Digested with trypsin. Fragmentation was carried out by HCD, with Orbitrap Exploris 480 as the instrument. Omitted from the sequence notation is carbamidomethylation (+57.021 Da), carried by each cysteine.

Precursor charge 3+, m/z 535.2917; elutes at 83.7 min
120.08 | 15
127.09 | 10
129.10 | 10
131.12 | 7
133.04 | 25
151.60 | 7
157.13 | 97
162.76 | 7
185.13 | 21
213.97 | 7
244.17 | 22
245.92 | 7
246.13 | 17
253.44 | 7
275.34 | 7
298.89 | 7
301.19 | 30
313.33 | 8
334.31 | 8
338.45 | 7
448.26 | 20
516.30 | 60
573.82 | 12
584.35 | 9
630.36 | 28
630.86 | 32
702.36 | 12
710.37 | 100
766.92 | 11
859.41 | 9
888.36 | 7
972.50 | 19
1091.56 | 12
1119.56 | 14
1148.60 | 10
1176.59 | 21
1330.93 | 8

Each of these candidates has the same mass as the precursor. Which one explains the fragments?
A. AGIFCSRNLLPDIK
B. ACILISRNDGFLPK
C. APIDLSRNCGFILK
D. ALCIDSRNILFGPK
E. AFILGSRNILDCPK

Candidate D: ALCIDSRNILFGPK. The b and y ion matches total 1 for A, 4 for B, 1 for C, 9 for D and 2 for E.

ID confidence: confident, 99%
Fragment matches: 710.37 -> y(12)^2+, 157.13 -> a(2), 516.30 -> y(9)^2+, 630.86 -> y(11)^2+ M+1, 301.19 -> y(3), 630.36 -> y(11)^2+, 133.04 -> Imm-C(cam), 244.17 -> y(2), 185.13 -> b(2), 448.26 -> y(4), 120.08 -> Imm-F, 573.82 -> y(10)^2+, 766.92 -> y(13)^2+, 129.10 -> y(1)-H2O